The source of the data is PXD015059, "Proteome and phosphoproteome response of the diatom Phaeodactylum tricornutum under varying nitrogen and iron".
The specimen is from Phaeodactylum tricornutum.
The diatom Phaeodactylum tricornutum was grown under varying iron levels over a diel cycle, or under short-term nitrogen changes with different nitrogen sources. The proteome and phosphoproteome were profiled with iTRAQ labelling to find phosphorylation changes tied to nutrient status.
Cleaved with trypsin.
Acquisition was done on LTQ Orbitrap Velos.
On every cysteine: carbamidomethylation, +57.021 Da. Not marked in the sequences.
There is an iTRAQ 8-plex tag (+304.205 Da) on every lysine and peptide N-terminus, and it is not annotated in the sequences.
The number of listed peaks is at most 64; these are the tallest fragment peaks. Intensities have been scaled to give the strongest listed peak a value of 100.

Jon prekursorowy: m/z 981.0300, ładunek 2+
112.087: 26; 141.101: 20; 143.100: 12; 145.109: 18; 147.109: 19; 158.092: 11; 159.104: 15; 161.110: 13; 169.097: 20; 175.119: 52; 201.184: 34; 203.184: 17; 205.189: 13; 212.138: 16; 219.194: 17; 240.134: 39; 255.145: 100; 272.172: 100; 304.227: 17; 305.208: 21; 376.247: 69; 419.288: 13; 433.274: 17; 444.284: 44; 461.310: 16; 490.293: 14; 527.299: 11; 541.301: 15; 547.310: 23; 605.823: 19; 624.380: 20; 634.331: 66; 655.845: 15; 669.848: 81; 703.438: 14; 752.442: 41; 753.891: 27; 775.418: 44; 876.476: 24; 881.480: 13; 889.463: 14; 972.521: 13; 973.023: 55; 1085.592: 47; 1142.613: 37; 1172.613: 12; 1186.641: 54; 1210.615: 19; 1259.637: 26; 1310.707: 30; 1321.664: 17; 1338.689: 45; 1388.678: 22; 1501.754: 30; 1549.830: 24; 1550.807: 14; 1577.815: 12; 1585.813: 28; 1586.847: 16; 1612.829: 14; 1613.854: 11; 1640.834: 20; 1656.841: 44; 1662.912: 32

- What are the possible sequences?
  AGGGIDTPVSTAGTVTPR
Assignment confidence: 99%
Competing matches: nothing close

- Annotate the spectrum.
  175.119 → y1+
272.172 → y2+
889.463 → y9+
1085.592 → y11+
1186.641 → y12+
1585.813 → y17+
376.247 → b1+
433.274 → b2+
490.293 → b3+
547.310 → b4+
775.418 → b6+
876.476 → b7+
158.092 → y1-NH3+
255.145 → y2-NH3+
972.521 → prec-NH3++
112.087 → immonium R-NH3

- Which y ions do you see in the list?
  y1, y2, y9, y11, y12 and y17.

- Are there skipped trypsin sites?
  No.

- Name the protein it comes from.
  LsmAD domain-containing protein (PHATRDRAFT_44892, B7FW14), residues 213 to 230.